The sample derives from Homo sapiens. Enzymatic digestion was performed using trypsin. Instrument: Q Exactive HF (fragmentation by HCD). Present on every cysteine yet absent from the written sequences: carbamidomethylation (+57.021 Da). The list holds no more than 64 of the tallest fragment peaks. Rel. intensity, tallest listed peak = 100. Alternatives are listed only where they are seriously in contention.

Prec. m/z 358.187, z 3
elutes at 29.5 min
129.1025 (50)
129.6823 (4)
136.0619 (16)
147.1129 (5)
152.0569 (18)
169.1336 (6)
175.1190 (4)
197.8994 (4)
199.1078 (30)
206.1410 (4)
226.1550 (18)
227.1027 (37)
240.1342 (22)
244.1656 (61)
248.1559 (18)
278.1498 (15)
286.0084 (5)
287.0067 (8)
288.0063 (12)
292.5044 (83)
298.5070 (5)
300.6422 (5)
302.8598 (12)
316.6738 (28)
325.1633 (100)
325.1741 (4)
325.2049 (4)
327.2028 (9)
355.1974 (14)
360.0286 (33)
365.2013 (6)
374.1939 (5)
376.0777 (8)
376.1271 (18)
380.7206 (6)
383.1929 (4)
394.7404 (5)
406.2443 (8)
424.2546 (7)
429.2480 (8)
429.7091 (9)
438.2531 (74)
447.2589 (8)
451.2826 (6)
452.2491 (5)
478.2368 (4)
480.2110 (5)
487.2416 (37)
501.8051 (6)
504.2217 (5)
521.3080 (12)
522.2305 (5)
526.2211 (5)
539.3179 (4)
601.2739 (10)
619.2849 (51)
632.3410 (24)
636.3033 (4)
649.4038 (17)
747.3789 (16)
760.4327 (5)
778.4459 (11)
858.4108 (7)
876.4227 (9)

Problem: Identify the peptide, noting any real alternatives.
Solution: VPEKPPT(ph)PK - very strong

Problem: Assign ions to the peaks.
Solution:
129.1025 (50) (y1-H2O)
129.6823 (4) (unknown)
136.0619 (16) (unknown)
147.1129 (5) (y1)
152.0569 (18) (unknown)
169.1336 (6) (a2)
175.1190 (4) (unknown)
197.8994 (4) (unknown)
199.1078 (30) (unknown)
206.1410 (4) (unknown)
226.1550 (18) (y2-H2O)
227.1027 (37) (unknown)
240.1342 (22) (unknown)
244.1656 (61) (y2)
248.1559 (18) (unknown)
278.1498 (15) (unknown)
286.0084 (5) (unknown)
287.0067 (8) (unknown)
288.0063 (12) (unknown)
292.5044 (83) (unknown)
298.5070 (5) (unknown)
300.6422 (5) (unknown)
302.8598 (12) (unknown)
316.6738 (28) (unknown)
325.1633 (100) (y8^3)
325.1741 (4) (unknown)
325.2049 (4) (y6-H3PO4^2)
327.2028 (9) (y3-H3PO4)
355.1974 (14) (internal PEK)
360.0286 (33) (unknown)
365.2013 (6) (unknown)
374.1939 (5) (y6^2)
376.0777 (8) (unknown)
376.1271 (18) (internal PPT(ph))
380.7206 (6) (unknown)
383.1929 (4) (unknown)
394.7404 (5) (unknown)
406.2443 (8) (unknown)
424.2546 (7) (y4-H3PO4)
429.2480 (8) (unknown)
429.7091 (9) (y7-H2O^2)
438.2531 (74) (y8-H3PO4^2)
447.2589 (8) (unknown)
451.2826 (6) (unknown)
452.2491 (5) (internal PEKP)
478.2368 (4) (y8-H2O^2)
480.2110 (5) (unknown)
487.2416 (37) (y8^2)
501.8051 (6) (unknown)
504.2217 (5) (y4-H2O)
521.3080 (12) (y5-H3PO4)
522.2305 (5) (y4)
526.2211 (5) (unknown)
539.3179 (4) (unknown)
601.2739 (10) (y5-H2O)
619.2849 (51) (y5)
632.3410 (24) (unknown)
636.3033 (4) (unknown)
649.4038 (17) (y6-H3PO4)
747.3789 (16) (y6)
760.4327 (5) (unknown)
778.4459 (11) (y7-H3PO4)
858.4108 (7) (y7-H2O)
876.4227 (9) (y7)